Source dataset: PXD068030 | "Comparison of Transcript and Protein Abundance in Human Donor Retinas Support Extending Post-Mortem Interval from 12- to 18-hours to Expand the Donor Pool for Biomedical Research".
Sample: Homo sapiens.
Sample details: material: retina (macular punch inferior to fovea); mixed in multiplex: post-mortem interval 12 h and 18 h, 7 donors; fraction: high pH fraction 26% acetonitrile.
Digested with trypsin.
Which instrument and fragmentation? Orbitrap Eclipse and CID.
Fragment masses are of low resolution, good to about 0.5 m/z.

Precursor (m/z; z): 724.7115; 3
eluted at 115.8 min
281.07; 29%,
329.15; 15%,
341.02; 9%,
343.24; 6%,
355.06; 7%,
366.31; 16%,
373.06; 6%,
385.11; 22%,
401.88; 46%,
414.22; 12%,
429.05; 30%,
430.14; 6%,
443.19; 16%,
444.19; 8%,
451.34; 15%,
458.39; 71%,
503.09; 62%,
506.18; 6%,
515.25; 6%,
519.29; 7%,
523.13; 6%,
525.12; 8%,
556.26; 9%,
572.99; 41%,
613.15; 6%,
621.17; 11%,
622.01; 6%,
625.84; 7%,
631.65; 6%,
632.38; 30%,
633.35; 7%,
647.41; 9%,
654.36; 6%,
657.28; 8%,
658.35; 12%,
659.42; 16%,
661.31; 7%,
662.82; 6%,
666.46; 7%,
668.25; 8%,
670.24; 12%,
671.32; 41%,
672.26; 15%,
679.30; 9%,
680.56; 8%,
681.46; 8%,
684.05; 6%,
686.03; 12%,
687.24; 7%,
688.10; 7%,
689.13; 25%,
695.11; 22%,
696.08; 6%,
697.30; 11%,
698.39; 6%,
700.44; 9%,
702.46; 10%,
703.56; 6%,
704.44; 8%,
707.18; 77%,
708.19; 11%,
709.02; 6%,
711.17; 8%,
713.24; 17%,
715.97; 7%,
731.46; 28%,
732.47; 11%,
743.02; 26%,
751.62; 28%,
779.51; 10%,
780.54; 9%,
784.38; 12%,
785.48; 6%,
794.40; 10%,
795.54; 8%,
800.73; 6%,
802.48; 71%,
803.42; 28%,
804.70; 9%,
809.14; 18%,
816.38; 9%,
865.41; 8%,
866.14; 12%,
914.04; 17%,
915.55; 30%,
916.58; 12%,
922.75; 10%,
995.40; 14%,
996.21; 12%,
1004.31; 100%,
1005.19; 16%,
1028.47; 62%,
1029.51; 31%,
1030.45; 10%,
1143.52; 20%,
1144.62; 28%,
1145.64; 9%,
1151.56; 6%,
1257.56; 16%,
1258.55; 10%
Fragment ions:
ion	m/z
y2	329.15
y3	443.19
y4	556.26
y5	671.32
y6	784.38
y8	1028.47
y9	1143.52
y10	1257.56
b2	519.29
b3	632.38
b4	731.46
b5	802.48
b5^2	401.88
b6	915.55
b6^2	458.39
b8	1144.62
b8^2	572.99
b10^2	695.11
b11^2	751.62
b12^2	809.14
b13^2	865.41
b14^2	922.75
b15^2	1004.31
b3+i	633.35
y5+i	672.26
b4+i	732.47
y6+i	785.48
b5+i	803.42
b6+i	916.58
y8+i	1029.51
b8+i	1145.64
y10+i	1258.55
Peptide: [+304.2071]-VDIVAINDPFIDLNYM[+15.9949] (confident, 99%)
Matched intensity: 51%
Bond coverage: 13 of 15
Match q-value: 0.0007
Protein: Glyceraldehyde-3-phosphate dehydrogenase (GAPDH, P04406)
Protein's organism: Homo sapiens
Measured neutral mass: 2171.113 Da
Residues whose order the peaks leave open: V1-D2, P9-F10